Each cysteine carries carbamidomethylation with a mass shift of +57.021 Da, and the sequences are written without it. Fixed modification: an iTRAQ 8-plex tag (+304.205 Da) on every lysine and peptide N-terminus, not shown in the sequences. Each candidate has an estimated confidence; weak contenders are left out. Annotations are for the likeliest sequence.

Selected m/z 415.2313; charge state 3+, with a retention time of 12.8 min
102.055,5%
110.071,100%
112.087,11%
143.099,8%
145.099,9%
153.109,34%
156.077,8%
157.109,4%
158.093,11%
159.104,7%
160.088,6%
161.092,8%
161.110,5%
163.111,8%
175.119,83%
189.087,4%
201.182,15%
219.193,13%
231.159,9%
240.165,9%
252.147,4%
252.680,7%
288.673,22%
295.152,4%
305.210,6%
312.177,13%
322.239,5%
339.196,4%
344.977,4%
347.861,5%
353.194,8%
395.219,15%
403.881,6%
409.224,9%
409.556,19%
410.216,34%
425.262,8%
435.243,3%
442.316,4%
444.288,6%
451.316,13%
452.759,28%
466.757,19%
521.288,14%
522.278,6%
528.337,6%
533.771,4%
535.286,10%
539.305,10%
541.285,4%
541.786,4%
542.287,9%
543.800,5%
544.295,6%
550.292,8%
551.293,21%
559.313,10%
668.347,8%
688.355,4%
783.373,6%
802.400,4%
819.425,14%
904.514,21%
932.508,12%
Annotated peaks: immonium E at 102.06, immonium H at 110.07, immonium R-NH3 at 112.09, y1-H2O at 157.11, y1-NH3 at 158.09, y1 at 175.12, b1²⁺ at 231.16, b2²⁺ at 288.67, y2-NH3 at 295.15, whole tag at 305.21, y2 at 312.18, b3²⁺ at 353.19, parent-H2O³⁺ at 409.22, parent-NH3³⁺ at 409.56, b4²⁺ at 410.22, y3 at 425.26, b5²⁺ at 466.76, y4-NH3 at 522.28, b6²⁺ at 535.29, y4 at 539.31, b2-NH3 at 559.31, y5 at 668.35, b3-NH3 at 688.36, y6 at 783.37, b4-NH3 at 802.40, b4 at 819.43, a5 at 904.51, b5 at 932.51
Best candidate: RDENLHR
Assignment confidence: 99%
Other candidates: nothing close
Mods: only the fixed ones
Formula: C44[13C]7H86N19[15N]O16
Precursor error: -1.2 ppm
Intensity explained: 60%
Backbone bonds with an ion: 6 of 6
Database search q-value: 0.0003
Taxon: Penaeus vannamei
Residues whose order the peaks leave open: none

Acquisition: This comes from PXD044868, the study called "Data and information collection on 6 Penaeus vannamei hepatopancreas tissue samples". Source organism: Penaeus vannamei. Sample details: material: hepatopancreas; treatment: white spot syndrome virus infection; time: 12 h post infection. Protease: trypsin. The mass spectrometer was Q Exactive HF.